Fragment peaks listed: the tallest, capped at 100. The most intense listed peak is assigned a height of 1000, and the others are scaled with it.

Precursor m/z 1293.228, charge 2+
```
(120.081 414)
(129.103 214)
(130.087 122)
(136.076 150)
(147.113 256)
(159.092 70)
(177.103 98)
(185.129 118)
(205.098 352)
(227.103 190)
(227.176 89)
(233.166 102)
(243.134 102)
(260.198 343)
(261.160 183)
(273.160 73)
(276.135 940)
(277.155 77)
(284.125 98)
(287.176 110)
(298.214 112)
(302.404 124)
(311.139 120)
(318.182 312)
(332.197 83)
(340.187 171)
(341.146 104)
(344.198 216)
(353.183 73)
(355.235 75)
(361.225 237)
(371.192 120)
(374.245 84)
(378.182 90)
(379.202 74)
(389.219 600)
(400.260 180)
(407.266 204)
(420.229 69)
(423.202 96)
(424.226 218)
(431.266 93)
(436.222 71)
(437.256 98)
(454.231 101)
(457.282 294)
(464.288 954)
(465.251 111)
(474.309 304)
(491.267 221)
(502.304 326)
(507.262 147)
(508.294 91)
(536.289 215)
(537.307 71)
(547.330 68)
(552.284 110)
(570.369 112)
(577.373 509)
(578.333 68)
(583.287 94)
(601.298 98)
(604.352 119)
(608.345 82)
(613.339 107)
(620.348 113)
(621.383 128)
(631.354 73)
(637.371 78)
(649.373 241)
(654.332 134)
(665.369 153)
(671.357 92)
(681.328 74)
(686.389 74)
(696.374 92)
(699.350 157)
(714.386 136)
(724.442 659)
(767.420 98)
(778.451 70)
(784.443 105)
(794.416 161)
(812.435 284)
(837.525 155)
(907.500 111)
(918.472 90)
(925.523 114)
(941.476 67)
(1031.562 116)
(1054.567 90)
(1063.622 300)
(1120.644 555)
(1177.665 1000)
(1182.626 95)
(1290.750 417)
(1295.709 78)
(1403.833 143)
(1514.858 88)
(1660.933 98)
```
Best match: GFALLFYLEQLLGGPEIFLGFLK (almost certain)
Elemental formula: C130H193N25O30
Calculated monoisotopic mass: 2584.4345 Da
Intensity explained: 72%
Protein match: Leukotriene A-4 hydrolase (LTA4H, P09960)
Location: 387-409
Residues whose order the peaks leave open: G1-F2, P15-E16
Fragment matches: 120.081 is imm(F); 129.103 is y1-H2O; 130.087 is y1-NH3; 136.076 is imm(Y); 147.113 is y1; 177.103 is a2; 185.129 is int AL; 205.098 is b2; 227.103 is int PE; 227.176 is int LL; 233.166 is int LF-CO; 243.134 is int LE; 260.198 is y2; 261.160 is int LF; 276.135 is b3; 277.155 is int YL; 284.125 is int GPE; 298.214 is int ALL; 311.139 is int FY; 318.182 is int FLG; 332.197 is int FAL; 340.187 is int PEI; 341.146 is int GGPE; 353.183 is int LEQ-H2O; 355.235 is int QLL; 361.225 is a4; 371.192 is int LEQ; 374.245 is int LLF; 389.219 is b4; 407.266 is y3; 424.226 is int LFY; 431.266 is int IFLG; 464.288 is y4; 465.251 is int FLGF; 474.309 is a5; 502.304 is b5; 537.307 is int LLFY; 577.373 is y5; 637.371 is y12-NH3++; 649.373 is b6; 724.442 is y6; 784.443 is a7; 812.435 is b7; 837.525 is y7; 925.523 is b8; 1054.567 is b9; 1063.622 is y9; 1120.644 is y10; 1177.665 is y11; 1182.626 is b10; 1290.750 is y12; 1295.709 is b11; 1403.833 is y13; 1514.858 is y14-NH3; 1660.933 is y15

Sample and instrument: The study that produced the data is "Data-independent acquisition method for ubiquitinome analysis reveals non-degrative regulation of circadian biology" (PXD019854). The biological source of the sample is Homo sapiens. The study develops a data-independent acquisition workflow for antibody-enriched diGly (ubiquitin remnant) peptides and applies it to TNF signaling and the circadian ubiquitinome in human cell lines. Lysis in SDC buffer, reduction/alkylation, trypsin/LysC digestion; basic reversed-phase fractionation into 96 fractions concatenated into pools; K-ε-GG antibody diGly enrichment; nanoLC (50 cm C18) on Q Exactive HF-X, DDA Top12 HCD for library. Sample conditions: strain: U2OS; material: cells; treatment: MG132 (proteasome inhibitor); dose: 10 µM; time: 4 h; medium: DMEM with 10% fetal bovine serum; extract: diGly (K-ε-GG) antibody enrichment; fraction: pool P2. Proteolysis was carried out with trypsin. Fragmentation used: HCD.